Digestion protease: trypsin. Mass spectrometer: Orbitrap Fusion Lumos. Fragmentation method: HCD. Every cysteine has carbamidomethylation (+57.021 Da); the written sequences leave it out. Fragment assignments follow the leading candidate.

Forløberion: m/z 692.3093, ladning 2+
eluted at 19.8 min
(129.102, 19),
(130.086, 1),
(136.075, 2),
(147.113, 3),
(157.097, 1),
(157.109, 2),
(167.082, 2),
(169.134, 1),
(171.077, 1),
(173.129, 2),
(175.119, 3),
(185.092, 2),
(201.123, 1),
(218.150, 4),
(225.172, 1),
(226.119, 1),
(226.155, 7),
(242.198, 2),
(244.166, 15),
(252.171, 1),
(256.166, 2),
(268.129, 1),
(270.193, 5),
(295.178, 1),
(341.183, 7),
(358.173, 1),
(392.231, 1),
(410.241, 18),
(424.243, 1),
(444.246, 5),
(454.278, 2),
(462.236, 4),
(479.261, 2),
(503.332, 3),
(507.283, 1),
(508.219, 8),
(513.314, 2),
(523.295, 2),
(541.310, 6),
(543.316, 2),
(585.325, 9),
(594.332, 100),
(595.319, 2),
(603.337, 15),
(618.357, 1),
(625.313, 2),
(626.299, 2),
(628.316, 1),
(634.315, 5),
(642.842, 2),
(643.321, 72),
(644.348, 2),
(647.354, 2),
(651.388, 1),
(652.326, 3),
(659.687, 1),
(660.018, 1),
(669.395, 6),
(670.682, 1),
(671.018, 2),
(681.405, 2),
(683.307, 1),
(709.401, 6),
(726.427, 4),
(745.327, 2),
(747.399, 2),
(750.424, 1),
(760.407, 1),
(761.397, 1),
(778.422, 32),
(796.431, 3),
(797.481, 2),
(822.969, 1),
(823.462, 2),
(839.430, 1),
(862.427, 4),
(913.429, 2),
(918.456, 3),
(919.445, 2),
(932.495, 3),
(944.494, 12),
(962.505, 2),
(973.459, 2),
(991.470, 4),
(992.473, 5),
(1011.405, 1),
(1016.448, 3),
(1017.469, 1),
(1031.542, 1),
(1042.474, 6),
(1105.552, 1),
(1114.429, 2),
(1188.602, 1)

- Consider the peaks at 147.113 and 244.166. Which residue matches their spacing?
  Taking the difference yields 97.053, in agreement with proline (P), residue mass 97.053.

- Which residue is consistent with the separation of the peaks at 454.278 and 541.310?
  The gap amounts to 87.032; the matching residue is serine (S) at residue mass 87.032.

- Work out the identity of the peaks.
  129.102: y1-H2O; 130.086: y1-NH3; 147.113: y1; 226.155: y2-H2O; 242.198: a2; 244.166: y2; 270.193: b2; 410.241: y4-H3PO4; 454.278: b4; 508.219: y4; 513.314: a5; 523.295: b5-H2O; 541.310: b5; 643.321: precursor-H3PO4++; 681.405: a7; 683.307: precursor-H2O++; 709.401: b7; 745.327: y7-H3PO4; 778.422: b8-H3PO4; 973.459: b9; 1016.448: y10-H3PO4; 1042.474: b10-H3PO4; 1114.429: y10

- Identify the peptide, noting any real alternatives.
  RLPSSPAS[+79.9663]PS[+79.9663]PK
ID confidence: 0.99

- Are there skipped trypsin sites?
  Cleavage did not occur after R1; the total is 1.